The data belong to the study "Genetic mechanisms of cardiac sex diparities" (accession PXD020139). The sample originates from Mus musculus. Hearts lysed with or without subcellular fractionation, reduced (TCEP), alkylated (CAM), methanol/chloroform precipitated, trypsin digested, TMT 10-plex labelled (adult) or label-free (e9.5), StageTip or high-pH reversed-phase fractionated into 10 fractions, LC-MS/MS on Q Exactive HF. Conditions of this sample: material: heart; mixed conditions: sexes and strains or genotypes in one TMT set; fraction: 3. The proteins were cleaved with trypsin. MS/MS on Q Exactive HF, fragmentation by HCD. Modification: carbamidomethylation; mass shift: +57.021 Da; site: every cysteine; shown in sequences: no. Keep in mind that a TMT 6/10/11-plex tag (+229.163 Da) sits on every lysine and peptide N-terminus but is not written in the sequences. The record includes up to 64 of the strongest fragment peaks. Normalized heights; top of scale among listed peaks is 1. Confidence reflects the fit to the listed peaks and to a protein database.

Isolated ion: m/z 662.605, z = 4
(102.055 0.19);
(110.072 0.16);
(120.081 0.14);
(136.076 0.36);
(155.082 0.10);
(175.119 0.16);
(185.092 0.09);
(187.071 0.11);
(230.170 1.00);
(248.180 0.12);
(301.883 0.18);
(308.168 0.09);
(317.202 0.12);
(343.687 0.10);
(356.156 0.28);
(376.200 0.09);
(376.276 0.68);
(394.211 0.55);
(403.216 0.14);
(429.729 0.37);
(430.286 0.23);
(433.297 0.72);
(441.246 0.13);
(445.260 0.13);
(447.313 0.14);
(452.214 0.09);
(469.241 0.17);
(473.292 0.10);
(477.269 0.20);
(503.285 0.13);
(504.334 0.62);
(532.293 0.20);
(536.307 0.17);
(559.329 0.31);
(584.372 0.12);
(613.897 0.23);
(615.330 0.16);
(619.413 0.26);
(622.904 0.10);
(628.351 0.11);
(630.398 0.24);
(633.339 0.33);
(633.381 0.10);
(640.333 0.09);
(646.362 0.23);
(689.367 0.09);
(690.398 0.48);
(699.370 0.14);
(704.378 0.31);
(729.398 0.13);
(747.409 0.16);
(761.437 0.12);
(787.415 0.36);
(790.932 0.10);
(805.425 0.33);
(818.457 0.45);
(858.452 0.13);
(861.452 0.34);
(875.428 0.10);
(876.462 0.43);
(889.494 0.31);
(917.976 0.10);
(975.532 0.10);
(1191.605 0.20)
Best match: SGASTATAVTDVPSGNLAGAGEAGK
Probability: 99%
Alternatives: none in contention
Mods: only the fixed ones
Theoretical neutral mass: 2646.3866 Da
Matched intensity: 55%
Cleavages seen: 17 of 24
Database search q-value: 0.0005
Protein match: Coronin-1B (Coro1b, Q9WUM3)
Species: Mus musculus
Stretches of unproven order: G2-A3, T10-D11, V12-L17
Ion assignments:
102.055  imm(E)
185.092  internal PS
187.071  internal GE
230.170  cleaved tag
317.202  b1
356.156  internal PSGN
376.276  y1
433.297  y2
445.260  b3
469.241  internal PSGNL
504.334  y3
532.293  b4
615.330  b5-H2O
633.339  b5
633.381  y4
690.398  y5
704.378  b6
761.437  y6
787.415  b7-H2O
805.425  b7
818.457  y7
858.452  b8-H2O
876.462  b8
889.494  y8
975.532  b9
1191.605  b11